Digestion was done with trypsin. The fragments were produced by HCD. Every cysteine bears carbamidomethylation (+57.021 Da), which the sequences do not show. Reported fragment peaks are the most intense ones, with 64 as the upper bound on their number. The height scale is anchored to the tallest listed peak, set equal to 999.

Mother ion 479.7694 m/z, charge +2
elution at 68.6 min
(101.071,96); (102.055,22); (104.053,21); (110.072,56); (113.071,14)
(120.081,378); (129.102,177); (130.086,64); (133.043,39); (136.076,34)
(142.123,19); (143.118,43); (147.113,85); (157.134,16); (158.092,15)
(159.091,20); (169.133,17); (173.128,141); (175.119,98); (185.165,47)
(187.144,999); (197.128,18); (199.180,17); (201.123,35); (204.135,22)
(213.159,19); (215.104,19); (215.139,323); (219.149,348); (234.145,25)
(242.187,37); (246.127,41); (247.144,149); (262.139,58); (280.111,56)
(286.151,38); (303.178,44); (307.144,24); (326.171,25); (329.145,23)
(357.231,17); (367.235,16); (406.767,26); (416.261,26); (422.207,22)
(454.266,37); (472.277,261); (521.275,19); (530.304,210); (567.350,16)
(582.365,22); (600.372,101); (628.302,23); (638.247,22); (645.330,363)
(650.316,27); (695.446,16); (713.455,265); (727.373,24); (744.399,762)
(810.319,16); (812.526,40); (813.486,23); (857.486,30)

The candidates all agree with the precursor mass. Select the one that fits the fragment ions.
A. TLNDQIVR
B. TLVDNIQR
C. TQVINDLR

Pick B, TLVDNIQR. Matching b and y ions: 4 for A, 8 for B and 2 for C.

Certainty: 99%
Ions assigned:
imm(Q) 101.071
y1-NH3 158.092
y1 175.119
int LV-CO 185.165
a2 187.144
b2-H2O 197.128
int LV 213.159
int VD 215.104
b2 215.139
y2-NH3 286.151
y2 303.178
int VDN 329.145
y3 416.261
y4 530.304
y5-NH3 628.302
y5 645.330
y6-NH3 727.373
y6 744.399
y7 857.486